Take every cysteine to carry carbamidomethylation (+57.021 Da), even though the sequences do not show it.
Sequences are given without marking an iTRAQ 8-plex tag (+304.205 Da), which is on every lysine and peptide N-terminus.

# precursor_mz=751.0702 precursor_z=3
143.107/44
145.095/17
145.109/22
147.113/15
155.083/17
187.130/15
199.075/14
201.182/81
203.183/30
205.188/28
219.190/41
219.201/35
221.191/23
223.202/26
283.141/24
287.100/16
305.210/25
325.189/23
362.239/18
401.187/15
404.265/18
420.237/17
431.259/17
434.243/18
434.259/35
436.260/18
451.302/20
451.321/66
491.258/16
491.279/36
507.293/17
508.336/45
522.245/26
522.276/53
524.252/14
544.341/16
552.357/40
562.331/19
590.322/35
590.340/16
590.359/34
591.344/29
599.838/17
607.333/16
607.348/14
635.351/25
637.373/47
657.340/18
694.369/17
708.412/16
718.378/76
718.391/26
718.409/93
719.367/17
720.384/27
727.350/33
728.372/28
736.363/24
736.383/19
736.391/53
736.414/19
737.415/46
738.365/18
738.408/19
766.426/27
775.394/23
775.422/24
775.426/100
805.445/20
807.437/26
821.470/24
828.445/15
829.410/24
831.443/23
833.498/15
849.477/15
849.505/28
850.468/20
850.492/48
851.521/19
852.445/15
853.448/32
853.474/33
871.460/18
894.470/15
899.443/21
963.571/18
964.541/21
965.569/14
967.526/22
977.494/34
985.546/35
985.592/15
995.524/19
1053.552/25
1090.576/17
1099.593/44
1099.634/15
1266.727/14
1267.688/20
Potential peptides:
1. EGVQGPLNVSLSEEGK - probable
Calculated monoisotopic mass: 2250.2317 Da
Precursor error: -19.1 ppm
Share of listed intensity explained: 27%
Protein's organism: Felis catus
Measured neutral mass: 2250.189 Da
Identified fragments: 451.321 -> y1 | 508.336 -> y2 | 637.373 -> y3 | 766.426 -> y4 | 853.448 -> y5 | 1053.552 -> y7 | 831.443 -> y13++ | 434.259 -> b1 | 491.279 -> b2 | 590.340 -> b3 | 718.409 -> b4 | 775.426 -> b5 | 985.546 -> b7 | 1099.593 -> b8 | 967.526 -> b7-H2O | 1267.688 -> b10-H2O | 283.141 -> internal QGP | 305.210 -> intact tag

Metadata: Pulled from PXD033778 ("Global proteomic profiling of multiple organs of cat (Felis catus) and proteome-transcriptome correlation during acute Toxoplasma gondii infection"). The sample was sourced from Felis catus. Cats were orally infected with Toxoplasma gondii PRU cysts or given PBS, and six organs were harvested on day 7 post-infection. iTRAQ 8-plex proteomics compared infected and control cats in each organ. Sample conditions: time: 7 days post-infection. Protein digestion was performed with trypsin. MS/MS acquired on TripleTOF 5600.